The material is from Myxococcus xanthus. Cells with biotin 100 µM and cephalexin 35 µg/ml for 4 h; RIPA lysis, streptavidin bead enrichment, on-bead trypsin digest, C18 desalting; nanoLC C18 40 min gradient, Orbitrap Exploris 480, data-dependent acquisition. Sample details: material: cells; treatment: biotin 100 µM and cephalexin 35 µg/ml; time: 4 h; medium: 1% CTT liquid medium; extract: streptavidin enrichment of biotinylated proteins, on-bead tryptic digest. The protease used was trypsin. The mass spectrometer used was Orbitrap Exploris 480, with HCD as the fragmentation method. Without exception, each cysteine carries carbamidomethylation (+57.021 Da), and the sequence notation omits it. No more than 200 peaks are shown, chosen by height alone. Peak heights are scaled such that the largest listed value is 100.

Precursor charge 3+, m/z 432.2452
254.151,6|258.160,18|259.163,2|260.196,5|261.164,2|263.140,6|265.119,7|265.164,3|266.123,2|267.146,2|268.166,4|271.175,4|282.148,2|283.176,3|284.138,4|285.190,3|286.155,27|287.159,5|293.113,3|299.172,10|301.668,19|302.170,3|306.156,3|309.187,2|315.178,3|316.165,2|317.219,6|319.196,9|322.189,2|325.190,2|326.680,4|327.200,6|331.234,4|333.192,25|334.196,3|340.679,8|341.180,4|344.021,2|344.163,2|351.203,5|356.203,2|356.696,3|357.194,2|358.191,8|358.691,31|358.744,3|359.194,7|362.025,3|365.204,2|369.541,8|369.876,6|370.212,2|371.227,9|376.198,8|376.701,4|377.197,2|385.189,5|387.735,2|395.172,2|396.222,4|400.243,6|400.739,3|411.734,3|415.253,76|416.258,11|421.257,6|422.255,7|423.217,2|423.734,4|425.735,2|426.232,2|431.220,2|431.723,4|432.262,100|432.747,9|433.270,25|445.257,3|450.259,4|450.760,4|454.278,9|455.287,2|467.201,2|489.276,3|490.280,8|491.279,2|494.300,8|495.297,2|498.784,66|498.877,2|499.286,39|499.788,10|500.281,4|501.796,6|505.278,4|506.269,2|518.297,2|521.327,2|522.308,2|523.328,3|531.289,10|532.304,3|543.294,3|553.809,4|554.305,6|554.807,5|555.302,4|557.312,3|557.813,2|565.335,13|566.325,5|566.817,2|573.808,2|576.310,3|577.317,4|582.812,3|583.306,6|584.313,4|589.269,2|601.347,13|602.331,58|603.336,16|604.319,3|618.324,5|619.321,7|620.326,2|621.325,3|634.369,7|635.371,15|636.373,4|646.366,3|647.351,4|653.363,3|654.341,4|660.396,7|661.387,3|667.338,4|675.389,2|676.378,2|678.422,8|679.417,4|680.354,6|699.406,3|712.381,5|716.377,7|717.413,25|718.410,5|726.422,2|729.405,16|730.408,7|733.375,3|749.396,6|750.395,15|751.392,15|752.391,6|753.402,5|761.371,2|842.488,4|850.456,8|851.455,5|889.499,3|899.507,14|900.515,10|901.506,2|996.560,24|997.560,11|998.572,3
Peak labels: 317.22 [y(3)], 454.28 [y(4)], 601.35 [y(5)], 729.41 [y(6)], 365.20 [y(6)++], 842.49 [y(7)], 899.51 [y(8)], 450.26 [y(8)++], 996.56 [y(9)], 498.78 [y(9)++], 299.17 [b(3)], 396.22 [b(4)], 566.33 [b(6)], 712.38 [y(6)-NH3], 356.70 [y(6)-NH3++], 554.31 [y(10)-NH3++], 582.81 [y(11)-NH3++], 282.15 [b(3)-NH3], 676.38 [b(7)-H2O], 271.18 [a(3)], 268.17 [int PGI], 543.29 [int PGIQF], 680.35 [int PGIQFH], 357.19 [y(6)-NH3++ M+1], 450.76 [y(8)++ M+1], 499.29 [y(9)++ M+1], 499.79 [y(9)++ M+2], 554.81 [y(10)-NH3++ M+1], 730.41 [y(6) M+1], 900.52 [y(8) M+1], 997.56 [y(9) M+1]
Proposed sequence: IGQPGIQFHAVK, 99%
PTMs: none; Chemical formula: C60H95N17O15; Precursor error: -4.3 ppm; Explained intensity: 24%; Bond coverage: 7 of 11; Protein: Chorismate synthase (aroC, A0AAE6KSR8); Residues: 257-268; Taxon: Myxococcus xanthus; Order taken from the database: I1-Q3, A10-K12
Apparently also in the isolation window: ANIAYALK/2 at m/z 432.25, with 260.20 [y(2)], 331.23 [y(3)], 494.30 [y(4)], 565.34 [y(5)], 678.42 [y(6)]